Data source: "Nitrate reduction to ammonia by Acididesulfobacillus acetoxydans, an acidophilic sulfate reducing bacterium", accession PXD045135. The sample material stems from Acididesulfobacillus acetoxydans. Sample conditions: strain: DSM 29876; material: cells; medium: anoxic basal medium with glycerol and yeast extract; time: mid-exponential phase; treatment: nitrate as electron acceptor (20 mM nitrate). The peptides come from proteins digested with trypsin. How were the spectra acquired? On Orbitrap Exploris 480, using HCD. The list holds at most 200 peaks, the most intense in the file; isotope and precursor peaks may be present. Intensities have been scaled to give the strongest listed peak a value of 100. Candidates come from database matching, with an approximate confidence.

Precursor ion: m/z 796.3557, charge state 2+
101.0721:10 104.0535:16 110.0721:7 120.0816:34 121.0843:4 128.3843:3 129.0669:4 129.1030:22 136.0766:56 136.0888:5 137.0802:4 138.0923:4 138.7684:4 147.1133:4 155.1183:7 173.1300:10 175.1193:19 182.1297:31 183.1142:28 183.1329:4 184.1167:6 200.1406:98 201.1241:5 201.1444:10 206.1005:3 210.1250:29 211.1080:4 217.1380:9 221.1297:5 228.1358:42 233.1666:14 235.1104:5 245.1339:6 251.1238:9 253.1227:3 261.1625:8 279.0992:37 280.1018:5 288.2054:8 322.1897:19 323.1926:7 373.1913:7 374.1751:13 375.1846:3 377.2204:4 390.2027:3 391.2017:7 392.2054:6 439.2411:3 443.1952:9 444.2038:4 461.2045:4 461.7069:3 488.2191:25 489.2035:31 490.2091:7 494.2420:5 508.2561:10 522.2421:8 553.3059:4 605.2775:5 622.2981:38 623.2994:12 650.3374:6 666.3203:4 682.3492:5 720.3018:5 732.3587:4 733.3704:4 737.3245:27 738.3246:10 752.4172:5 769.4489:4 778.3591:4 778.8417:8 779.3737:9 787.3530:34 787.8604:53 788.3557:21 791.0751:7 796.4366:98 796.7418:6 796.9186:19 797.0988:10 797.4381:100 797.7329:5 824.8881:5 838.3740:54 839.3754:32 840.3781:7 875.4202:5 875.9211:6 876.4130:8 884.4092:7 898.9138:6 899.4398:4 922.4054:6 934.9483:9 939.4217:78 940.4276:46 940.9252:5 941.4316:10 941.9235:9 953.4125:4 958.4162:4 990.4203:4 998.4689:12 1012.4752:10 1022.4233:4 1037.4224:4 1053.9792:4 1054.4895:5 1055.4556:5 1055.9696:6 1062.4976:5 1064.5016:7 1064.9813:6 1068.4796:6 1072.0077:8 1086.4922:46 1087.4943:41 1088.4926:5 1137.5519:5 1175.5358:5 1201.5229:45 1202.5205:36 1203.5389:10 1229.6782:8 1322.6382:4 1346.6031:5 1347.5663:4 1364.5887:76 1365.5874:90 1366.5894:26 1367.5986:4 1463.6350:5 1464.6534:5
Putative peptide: QVYDFTTDNGEFR
Assignment confidence: 0.99
Modified residues: none; Theoretical neutral mass: 1590.6951 Da; Precursor mass error: +1.1 ppm; Bond coverage: 11 of 12; From protein: Uncharacterized protein (DEACI_2096, A0A8S0WI72)
Annotation: 101.07 (a1); 120.08 (imm. F); 121.08 (imm. F 13C); 136.08 (imm. Y); 137.08 (imm. Y 13C); 175.12 (y1); 200.14 (a2); 201.14 (a2 13C); 210.13 (b2-H2O); 211.11 (b2-NH3); 228.14 (b2); 279.10 (internal YD); 280.10 (internal YD 13C); 322.19 (y2); 323.19 (y2 13C); 373.19 (b3-H2O); 374.18 (b3-NH3); 391.20 (b3); 461.20 (y8-H2O++); 461.71 (y8-H2O++ 13C); 488.22 (b4-H2O); 489.20 (b4-NH3); 490.21 (b4-NH3 13C); 508.26 (y4); 605.28 (y5-NH3); 622.30 (y5); 623.30 (y5 13C); 720.30 (y6-NH3); 737.32 (y6); 738.32 (y6 13C); 787.35 (p-H2O++); 787.86 (p-H2O++ 13C); 788.36 (p-H2O++ 13C2); 838.37 (y7); 839.38 (y7 13C); 840.38 (y7 13C2); 922.41 (y8-NH3); 939.42 (y8); 940.43 (y8 13C); 941.43 (y8 13C2); 1068.48 (y9-H2O); 1086.49 (y9); 1087.49 (y9 13C); 1088.49 (y9 13C2); 1201.52 (y10); 1202.52 (y10 13C); 1347.57 (y11-NH3); 1364.59 (y11); 1365.59 (y11 13C); 1366.59 (y11 13C2); 1367.60 (y11 13C3); 1463.64 (y12)